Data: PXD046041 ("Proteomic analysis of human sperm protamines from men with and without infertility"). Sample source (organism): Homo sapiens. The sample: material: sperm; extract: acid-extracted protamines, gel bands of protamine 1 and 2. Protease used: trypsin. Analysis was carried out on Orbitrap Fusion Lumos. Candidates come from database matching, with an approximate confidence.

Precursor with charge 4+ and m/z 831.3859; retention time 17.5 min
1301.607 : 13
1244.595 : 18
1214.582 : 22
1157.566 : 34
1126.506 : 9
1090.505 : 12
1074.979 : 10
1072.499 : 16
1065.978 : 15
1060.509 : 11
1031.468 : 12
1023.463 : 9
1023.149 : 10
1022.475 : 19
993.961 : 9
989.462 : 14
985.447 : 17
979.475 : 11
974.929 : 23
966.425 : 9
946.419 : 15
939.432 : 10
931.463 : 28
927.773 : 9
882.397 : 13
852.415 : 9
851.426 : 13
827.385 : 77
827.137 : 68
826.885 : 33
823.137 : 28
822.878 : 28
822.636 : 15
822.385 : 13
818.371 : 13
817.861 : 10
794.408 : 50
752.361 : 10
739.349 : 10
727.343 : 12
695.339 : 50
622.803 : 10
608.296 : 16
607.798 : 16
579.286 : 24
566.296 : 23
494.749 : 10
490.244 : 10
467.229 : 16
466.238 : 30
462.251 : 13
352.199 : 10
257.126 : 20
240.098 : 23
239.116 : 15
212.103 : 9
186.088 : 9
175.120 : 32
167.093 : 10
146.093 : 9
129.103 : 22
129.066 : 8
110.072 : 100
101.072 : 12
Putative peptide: QQLHGQEQGHH(cam)GQEEQGLSPEHVEVYER, probability 0.10; else QQLHGQEQGHHGQE(cam)EQGLSPEHVEVYER, probability 0.10; else QQLHGQEQGHHGQEE(cam)QGLSPEHVEVYER, probability 0.10
Precursor neutral mass: 3321.514 Da
Fragment annotation (best match): a1 at 101.07; immonium H at 110.07; y1 at 175.12; internal GQ at 186.09; b2-H2O at 239.12; b2-NH3 at 240.10; b2 at 257.13; b3-H2O at 352.20; y7²⁺ at 466.24; y3 at 467.23; b4-NH3 at 490.24; y4 at 566.30; y9²⁺ at 579.29; y10²⁺ at 622.80; y5 at 695.34; y18³⁺ at 727.34; y6 at 794.41; b14-NH3²⁺ at 817.86; p-H2O⁴⁺ at 826.89; p-NH3⁴⁺ at 827.14; p-NH3⁴⁺ M+1 at 827.39; y7 at 931.46; y24³⁺ at 939.43; b16-NH3²⁺ at 946.42; b17-NH3²⁺ at 974.93; b18-NH3²⁺ at 1031.47; y8 at 1060.51; b19-NH3²⁺ at 1074.98; y18²⁺ at 1090.51; b10-NH3 at 1126.51; y9 at 1157.57; y10 at 1244.60